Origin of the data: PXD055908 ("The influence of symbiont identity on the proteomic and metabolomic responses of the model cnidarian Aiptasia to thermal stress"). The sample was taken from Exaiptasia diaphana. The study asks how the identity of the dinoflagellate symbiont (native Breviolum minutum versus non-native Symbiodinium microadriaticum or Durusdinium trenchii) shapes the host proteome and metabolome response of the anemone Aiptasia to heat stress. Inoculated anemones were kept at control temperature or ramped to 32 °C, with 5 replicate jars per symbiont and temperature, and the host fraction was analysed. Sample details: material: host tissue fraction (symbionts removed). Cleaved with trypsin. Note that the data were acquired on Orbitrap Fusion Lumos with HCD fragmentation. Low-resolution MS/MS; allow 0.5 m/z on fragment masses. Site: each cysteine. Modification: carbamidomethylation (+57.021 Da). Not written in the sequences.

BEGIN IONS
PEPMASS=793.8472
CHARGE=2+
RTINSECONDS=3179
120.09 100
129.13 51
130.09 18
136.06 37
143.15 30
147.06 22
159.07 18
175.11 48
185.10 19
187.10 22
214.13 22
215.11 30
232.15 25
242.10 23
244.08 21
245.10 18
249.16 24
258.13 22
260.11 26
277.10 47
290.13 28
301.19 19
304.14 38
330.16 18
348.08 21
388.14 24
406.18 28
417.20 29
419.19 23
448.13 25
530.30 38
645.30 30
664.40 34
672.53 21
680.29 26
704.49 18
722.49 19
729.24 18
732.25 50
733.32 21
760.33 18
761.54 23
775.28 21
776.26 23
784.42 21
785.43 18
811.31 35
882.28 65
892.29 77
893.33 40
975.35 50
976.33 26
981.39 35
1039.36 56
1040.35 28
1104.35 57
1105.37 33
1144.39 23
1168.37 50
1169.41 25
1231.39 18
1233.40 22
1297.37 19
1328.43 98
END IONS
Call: AAFEEM[+15.9949]CSDLIER
Certainty: very high, 99%
Lower-ranked matches: none
Modified residues: oxidation on M6
Chemical formula: C65H103N17O25S2
Calculated mass: 1585.6752 Da
Precursor mass error: +2.9 ppm
Backbone bonds with an ion: 11 of 12
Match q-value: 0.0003
Protein match: Heat shock 70 kDa protein 4-like (A0A913XJ67)
Precursor neutral mass: 1585.680 Da
Residues whose order the peaks leave open: none
Annotation: 175.11 is y1, 304.14 is y2, 417.20 is y3, 530.30 is y4, 645.30 is y5, 732.25 is y6, 892.29 is y7, 1039.36 is y8, 1168.37 is y9, 1297.37 is y10, 143.15 is b2, 290.13 is b3, 419.19 is b4, 120.09 is F immonium, 733.32 is y6+i, 893.33 is y7+i, 1040.35 is y8+i, 1169.41 is y9+i